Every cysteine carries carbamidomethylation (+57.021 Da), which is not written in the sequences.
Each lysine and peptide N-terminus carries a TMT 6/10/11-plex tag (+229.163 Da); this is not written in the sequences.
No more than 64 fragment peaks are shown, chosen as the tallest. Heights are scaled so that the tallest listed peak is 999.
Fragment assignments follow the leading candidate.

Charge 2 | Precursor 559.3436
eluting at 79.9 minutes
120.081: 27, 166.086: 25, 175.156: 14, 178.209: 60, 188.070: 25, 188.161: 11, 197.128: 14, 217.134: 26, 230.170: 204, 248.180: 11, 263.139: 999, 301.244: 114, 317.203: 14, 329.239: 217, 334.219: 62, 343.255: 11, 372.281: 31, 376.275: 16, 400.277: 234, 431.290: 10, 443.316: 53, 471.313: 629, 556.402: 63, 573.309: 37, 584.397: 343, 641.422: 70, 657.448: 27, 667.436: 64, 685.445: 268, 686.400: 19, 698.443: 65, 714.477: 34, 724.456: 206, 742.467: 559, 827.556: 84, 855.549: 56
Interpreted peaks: 120.08 imm(F) | 166.09 y1 | 230.17 whole tag | 263.14 y2 | 301.24 a1 | 329.24 b1 | 372.28 a2 | 400.28 b2 | 443.32 a3 | 471.31 b3 | 556.40 a4 | 584.40 b4 | 657.45 a5 | 667.44 b5-H2O | 685.45 b5 | 724.46 b6-H2O | 742.47 b6 | 827.56 a7 | 855.55 b7
Peptide candidates:
- VAALTGLPF | firm
Elemental formula: C51[13C]4H89N10[15N]O13
Calculated monoisotopic mass: 1116.6746 Da
Mass error: -1.7 ppm
Explained intensity: 89%
Backbone bonds with an ion: 8 of 8
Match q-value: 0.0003
Taxon: Mus musculus
Observed mass: 1116.673 Da
Cleavage: one end was not made by the enzyme
Order taken from the database: none

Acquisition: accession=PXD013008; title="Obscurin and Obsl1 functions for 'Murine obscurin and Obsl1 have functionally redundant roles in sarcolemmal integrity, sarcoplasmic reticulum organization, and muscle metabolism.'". Material from Mus musculus was analysed. The study asks what unique and redundant roles obscurin and its homolog Obsl1 play in skeletal muscle, using obscurin knockout, muscle-specific Obsl1 knockout and double knockout mice. Tibialis anterior and soleus muscle proteomes were compared between control and knockout genotypes using isobaric labelling with all genotypes multiplexed in one set per muscle. Experimental condition: run type: fraction series; material: soleus muscle. Digestion was done with trypsin. MS2 spectra: HCD, acquired on LTQ Orbitrap Elite.